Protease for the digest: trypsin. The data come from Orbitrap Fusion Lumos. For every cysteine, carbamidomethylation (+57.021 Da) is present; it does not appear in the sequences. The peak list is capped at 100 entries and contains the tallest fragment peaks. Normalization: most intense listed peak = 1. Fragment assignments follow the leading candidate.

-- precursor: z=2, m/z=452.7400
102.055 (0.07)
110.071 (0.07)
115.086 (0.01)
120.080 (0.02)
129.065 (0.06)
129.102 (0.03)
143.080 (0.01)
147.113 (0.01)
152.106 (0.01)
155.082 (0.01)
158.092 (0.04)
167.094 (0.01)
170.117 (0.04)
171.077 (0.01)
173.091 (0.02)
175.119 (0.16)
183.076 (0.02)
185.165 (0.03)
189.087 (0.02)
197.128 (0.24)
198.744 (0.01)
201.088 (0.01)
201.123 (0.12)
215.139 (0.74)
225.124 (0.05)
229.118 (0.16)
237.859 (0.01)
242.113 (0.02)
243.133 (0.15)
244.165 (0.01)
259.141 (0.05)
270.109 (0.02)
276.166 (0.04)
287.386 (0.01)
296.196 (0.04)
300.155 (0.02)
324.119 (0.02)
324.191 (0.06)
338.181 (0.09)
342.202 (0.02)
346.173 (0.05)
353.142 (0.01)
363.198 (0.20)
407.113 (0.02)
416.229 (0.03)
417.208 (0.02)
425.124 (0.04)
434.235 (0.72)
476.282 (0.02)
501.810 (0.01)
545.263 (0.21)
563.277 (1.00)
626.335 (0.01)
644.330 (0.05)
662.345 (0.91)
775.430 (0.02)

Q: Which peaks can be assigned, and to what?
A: y5 at 563.28 | y6 at 662.35 | a2 at 215.14 | y4 at 434.24 | y5-H2O at 545.26 | y3 at 363.20 | y1 at 175.12 | internal-VE at 229.12 | b2 at 243.13 | internal-VE-CO at 201.12 | a1 at 102.06 | b3-H2O at 324.19 | y6-H2O at 644.33 | b2-H2O at 225.12 | y3-NH3 at 346.17 | y2-NH3 at 259.14 | y2 at 276.17 | y1-NH3 at 158.09 | y4-H2O at 416.23 | b3 at 342.20 | y4-NH3 at 417.21 | internal-EA-H2O at 183.08 | y7 at 775.43 | internal-EA-CO at 173.09 | internal-VEA at 300.16 | internal-ST at 189.09 | internal-EA at 201.09 | internal-ST-H2O at 171.08

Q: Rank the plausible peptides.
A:
1. EIVEASTR - 99%